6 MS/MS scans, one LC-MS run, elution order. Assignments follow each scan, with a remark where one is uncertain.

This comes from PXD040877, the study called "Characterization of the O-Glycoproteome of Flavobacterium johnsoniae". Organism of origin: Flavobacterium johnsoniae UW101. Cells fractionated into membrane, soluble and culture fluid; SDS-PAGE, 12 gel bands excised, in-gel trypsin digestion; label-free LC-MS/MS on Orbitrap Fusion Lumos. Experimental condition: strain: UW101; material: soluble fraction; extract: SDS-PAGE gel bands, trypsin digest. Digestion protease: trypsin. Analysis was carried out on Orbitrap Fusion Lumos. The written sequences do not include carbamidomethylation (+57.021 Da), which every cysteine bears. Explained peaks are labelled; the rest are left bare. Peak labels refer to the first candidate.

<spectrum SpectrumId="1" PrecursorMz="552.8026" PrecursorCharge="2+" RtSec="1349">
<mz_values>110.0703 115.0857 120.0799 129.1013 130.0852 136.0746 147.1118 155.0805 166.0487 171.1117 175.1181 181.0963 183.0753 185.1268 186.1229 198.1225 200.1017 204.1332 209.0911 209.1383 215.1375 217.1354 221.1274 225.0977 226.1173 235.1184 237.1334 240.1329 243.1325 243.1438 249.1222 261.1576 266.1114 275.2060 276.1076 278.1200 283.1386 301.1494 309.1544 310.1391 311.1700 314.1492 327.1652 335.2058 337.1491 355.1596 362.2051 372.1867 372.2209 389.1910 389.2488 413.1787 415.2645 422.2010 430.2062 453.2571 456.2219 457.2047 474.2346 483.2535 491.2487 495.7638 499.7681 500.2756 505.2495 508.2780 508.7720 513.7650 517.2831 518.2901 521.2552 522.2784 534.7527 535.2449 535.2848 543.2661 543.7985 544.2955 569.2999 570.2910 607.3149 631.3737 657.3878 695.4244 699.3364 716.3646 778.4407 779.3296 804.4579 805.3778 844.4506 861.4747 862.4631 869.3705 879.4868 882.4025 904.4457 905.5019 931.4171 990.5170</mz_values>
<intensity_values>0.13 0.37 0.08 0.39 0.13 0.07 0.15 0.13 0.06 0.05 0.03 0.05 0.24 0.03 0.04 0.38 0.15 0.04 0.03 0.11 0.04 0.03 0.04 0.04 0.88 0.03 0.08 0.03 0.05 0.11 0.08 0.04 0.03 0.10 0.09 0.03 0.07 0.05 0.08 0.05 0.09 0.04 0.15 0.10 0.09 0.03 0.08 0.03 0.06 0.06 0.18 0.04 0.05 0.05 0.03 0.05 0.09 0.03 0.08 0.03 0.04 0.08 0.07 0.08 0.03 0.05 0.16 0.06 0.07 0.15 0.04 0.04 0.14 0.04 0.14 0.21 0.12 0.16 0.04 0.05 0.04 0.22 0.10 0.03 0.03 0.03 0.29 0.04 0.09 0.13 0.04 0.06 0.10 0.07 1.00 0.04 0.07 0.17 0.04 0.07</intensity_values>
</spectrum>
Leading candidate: none found

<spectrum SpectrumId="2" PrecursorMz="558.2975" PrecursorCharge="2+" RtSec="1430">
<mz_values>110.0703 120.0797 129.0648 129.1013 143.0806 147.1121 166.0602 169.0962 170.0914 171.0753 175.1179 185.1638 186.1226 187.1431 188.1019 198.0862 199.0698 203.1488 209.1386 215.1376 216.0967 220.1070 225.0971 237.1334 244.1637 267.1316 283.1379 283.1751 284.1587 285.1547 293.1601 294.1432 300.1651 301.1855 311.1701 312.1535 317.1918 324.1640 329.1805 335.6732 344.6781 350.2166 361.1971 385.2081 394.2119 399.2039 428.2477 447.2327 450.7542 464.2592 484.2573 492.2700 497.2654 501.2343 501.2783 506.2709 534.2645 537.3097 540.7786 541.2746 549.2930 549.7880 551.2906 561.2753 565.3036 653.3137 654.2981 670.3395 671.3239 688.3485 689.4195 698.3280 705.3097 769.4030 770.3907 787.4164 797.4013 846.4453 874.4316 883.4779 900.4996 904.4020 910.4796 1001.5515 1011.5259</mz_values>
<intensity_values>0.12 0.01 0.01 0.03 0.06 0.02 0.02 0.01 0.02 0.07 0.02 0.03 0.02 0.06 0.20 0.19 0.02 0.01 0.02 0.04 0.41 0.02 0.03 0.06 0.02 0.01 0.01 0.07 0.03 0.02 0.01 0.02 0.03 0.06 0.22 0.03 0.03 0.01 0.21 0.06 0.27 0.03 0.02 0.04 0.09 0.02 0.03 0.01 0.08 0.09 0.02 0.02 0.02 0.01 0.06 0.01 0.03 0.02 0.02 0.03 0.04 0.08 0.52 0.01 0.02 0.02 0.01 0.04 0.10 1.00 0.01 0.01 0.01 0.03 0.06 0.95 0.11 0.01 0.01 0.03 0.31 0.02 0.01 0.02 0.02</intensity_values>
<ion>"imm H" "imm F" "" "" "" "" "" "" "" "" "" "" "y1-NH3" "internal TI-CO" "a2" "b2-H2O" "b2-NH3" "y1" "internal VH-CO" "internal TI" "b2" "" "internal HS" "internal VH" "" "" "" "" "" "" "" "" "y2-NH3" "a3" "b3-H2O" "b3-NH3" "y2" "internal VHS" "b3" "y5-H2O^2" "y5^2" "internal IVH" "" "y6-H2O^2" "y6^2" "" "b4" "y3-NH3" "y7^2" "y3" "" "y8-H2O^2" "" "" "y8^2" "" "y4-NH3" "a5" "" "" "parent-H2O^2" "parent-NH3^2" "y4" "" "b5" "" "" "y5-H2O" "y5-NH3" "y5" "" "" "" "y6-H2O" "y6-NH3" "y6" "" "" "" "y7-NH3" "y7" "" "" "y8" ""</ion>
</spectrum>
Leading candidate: NTIVHSFNR[Dimethyl]
Posterior probability: 0.90
Calculated mass: 1114.5883 Da
Mass error: -7.1 ppm
Backbone bonds with an ion: 8 of 8

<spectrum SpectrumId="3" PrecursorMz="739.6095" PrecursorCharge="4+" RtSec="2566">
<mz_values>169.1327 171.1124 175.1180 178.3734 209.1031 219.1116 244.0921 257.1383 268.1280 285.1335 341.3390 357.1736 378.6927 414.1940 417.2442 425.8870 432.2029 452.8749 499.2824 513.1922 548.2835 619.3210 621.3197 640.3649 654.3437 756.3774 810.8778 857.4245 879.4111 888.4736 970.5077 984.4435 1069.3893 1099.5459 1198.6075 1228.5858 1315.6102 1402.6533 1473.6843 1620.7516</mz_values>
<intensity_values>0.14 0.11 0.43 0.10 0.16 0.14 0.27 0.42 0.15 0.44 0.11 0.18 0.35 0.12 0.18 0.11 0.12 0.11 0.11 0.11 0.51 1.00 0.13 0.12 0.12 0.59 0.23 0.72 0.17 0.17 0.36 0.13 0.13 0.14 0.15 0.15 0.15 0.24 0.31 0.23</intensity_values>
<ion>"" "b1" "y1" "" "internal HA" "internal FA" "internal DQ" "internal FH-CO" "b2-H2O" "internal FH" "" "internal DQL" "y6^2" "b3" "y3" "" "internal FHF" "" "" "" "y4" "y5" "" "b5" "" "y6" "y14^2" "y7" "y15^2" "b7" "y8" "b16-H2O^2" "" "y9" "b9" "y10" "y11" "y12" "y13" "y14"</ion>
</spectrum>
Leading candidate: [Acetyl]-KDQLLFTYFHFASSEELTHAMLER
Posterior probability: 0.90
Calculated mass: 2954.4273 Da
Mass error: -6.2 ppm
Backbone bonds with an ion: 18 of 23

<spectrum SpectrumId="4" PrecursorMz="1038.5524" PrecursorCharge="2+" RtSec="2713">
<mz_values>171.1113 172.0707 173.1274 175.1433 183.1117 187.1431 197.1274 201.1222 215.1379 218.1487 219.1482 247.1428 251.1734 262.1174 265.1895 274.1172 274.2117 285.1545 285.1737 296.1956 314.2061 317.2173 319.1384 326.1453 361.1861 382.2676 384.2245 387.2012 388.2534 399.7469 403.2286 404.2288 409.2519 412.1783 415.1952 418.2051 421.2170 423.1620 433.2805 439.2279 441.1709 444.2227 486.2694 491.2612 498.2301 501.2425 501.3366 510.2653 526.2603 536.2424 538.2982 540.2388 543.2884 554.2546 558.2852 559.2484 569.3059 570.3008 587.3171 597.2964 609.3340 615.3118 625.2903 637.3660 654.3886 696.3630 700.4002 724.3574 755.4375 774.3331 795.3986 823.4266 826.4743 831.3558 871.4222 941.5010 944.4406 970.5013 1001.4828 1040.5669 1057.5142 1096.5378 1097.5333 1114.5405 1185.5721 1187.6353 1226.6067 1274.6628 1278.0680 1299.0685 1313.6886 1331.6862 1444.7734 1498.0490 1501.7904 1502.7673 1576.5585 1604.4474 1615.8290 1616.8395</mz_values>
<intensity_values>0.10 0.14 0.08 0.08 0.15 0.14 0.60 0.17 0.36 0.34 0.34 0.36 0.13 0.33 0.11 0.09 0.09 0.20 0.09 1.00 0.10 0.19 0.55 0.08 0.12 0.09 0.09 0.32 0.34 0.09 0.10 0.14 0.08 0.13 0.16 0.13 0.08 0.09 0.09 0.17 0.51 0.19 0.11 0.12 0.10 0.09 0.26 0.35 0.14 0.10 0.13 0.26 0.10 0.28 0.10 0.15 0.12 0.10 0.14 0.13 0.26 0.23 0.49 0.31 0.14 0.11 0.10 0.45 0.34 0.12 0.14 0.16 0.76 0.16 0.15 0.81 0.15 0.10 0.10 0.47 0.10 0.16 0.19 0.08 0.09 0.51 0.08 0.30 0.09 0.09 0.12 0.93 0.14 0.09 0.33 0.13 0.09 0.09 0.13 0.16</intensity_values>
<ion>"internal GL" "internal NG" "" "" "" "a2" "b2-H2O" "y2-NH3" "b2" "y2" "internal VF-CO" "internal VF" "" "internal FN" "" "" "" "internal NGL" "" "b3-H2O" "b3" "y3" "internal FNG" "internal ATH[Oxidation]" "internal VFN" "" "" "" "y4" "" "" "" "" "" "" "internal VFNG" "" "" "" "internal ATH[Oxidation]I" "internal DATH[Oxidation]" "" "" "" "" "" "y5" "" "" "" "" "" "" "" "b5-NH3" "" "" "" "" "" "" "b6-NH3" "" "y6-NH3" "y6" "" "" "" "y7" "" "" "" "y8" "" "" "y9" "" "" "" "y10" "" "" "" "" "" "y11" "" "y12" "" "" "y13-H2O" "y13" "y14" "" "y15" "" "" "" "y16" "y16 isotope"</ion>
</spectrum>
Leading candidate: ITVFNGLGSFVDATH[Oxidation]IAVAK
Posterior probability: 0.90
Calculated mass: 2075.1051 Da
Mass error: -7.2 ppm
Backbone bonds with an ion: 17 of 19

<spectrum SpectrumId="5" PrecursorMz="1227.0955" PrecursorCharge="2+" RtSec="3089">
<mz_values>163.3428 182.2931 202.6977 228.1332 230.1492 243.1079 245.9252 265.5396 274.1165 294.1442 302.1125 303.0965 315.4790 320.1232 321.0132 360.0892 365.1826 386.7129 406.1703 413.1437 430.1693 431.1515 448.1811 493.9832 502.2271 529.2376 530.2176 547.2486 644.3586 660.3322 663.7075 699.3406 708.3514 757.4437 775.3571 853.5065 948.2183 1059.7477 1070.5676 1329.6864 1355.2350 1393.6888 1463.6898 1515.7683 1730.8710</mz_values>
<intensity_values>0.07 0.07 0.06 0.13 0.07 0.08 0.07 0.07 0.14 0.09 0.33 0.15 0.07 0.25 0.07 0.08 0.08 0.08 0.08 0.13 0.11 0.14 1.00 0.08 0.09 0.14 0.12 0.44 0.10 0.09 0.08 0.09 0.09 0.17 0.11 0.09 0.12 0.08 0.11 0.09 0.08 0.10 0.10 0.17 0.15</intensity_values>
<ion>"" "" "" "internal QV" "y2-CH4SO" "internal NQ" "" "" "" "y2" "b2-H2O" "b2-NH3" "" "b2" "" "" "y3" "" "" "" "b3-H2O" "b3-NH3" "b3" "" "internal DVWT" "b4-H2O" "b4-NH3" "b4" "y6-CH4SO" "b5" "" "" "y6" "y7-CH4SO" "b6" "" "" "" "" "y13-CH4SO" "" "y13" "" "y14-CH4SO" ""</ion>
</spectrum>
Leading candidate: [Acetyl]-YNQVIDVWTSANAQLTELAM[Oxidation]K
Posterior probability: 0.30
Next best: anything else - 0.70

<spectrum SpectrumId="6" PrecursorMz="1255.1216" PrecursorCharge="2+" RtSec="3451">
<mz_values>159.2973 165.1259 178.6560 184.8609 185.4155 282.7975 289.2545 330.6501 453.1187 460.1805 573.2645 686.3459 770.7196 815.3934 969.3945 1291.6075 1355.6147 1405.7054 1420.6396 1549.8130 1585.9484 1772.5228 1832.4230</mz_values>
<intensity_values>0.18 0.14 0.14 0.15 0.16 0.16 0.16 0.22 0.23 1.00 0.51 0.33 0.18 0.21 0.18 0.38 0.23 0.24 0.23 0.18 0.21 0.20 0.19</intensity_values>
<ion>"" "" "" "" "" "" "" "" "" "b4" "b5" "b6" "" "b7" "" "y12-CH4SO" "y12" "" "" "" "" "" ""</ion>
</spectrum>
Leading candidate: [Delta:H(2)C(2)]-NGFDLIEILLPSNM[Oxidation]EFDATTVK
Posterior probability: 0.40
Next best: anything else - 0.60